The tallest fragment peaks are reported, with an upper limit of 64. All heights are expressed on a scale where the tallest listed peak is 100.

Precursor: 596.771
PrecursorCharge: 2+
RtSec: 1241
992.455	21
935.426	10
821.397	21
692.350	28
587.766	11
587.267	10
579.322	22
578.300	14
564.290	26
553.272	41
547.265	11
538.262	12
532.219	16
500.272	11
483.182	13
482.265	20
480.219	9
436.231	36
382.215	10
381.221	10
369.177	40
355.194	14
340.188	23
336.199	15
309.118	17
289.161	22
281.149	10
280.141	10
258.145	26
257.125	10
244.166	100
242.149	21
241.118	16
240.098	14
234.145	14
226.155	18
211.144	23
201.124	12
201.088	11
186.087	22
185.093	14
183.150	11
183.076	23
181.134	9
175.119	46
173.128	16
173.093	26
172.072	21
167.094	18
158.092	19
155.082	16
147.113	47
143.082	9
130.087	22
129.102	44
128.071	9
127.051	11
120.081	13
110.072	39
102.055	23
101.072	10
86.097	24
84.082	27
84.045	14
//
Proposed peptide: EAGNEQQFNR
Confidence: very high
PTMs: none | Elemental formula: C48H73N17O19 | Theoretical neutral mass: 1191.5269 Da | Cleavages seen: 8 of 9 | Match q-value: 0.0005 | Organism: Caenorhabditis elegans | Observed mass: 1191.527 Da | Stretches of unproven order: E1-A2
Interpreted peaks:
mz,ion
84.045,Imm-E-18
101.072,Imm-Q
102.055,a1
120.081,Imm-F
158.092,y1-17
173.093,a2
175.119,y1
183.076,b2-18
201.088,b2
240.098,b3-18
289.161,y2
436.231,y3
483.182,b5-18
547.265,y4-17
564.290,y4
587.766,parent-18^2
692.350,y5
821.397,y6
935.426,y7
992.455,y8

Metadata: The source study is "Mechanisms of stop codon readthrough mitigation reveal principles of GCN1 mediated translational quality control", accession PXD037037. Species in the dataset: Caenorhabditis elegans and Homo sapiens. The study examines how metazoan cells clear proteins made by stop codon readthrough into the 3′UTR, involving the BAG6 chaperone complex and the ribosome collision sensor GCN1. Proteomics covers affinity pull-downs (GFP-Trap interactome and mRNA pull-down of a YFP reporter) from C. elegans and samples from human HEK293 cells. Enzyme used for proteolysis: trypsin. Mass spectrometer: Q Exactive HF. Fragmentation method: HCD.